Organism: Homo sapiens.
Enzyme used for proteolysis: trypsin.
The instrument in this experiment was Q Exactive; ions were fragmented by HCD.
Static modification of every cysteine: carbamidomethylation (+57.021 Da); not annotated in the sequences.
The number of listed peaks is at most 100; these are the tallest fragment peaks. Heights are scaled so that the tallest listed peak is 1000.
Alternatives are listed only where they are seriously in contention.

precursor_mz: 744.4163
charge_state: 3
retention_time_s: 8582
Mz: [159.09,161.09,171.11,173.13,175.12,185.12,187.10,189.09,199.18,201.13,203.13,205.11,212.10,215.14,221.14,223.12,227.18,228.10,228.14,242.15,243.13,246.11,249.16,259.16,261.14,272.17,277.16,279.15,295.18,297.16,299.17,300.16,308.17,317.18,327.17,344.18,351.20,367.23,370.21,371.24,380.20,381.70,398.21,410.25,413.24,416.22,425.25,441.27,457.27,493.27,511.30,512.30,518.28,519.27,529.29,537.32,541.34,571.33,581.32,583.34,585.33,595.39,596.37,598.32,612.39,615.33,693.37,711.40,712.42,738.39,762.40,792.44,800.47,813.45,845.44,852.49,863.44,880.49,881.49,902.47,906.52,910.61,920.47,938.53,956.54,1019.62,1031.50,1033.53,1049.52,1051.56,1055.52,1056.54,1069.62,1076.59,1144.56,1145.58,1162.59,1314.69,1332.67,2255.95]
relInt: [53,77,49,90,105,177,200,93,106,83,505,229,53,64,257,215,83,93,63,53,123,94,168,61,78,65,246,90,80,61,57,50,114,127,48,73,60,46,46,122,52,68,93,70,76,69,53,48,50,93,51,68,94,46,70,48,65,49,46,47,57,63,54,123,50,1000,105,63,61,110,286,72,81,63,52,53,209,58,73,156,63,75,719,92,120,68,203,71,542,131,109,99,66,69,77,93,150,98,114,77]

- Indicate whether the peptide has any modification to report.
  No modification to report.

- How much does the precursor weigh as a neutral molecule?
  2230.227 Da, the result of (m/z minus 1.00728) times 3.

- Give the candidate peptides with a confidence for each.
  1. STGVALSIAVGLLEGTFPNTGAR (99%)

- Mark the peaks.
  161.09  a2+
171.11  VA internal
173.13  LS-CO internal
175.12  y1+
189.09  b2+
199.18  LL-CO internal
201.13  LS internal
212.10  PN internal
215.14  LE-CO internal
227.18  LL internal
228.10  b3-H2O+
243.13  LE internal
246.11  b3+
272.17  ALS internal
299.17  y6-H2O++
308.17  y6++
327.17  b4-H2O+
381.70  y7++
398.21  b5-H2O+
413.24  GLLE internal
416.22  b5+
511.30  b6-H2O+
518.28  y5+
529.29  b6+
598.32  b7-H2O+
615.33  y6+
711.40  b8-H2O+
738.39  precursor-H2O+++
762.40  y7+
800.47  b9+
845.44  y8-H2O+
863.44  y8+
902.47  y9-H2O+
920.47  y9+
938.53  b11-H2O+
956.54  b11+
1031.50  y10-H2O+
1049.52  y10+
1069.62  b12+
1144.56  y11-H2O+
1145.58  y11-NH3+
1162.59  y11+
1314.69  y13-H2O+
1332.67  y13+

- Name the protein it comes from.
  Protein transport protein Sec23B (SEC23B, Q15437), residues 265 to 287.

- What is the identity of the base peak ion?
  It is y6+ at m/z 615.33: the last 6 residues (PNTGAR), charge 1+.

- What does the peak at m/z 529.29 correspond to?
  m/z 529.29 is assigned as b6+, that is, the first 6 residues (STGVAL), charge 1+.

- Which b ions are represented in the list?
  b2, b3, b5, b6, b9, b11 and b12.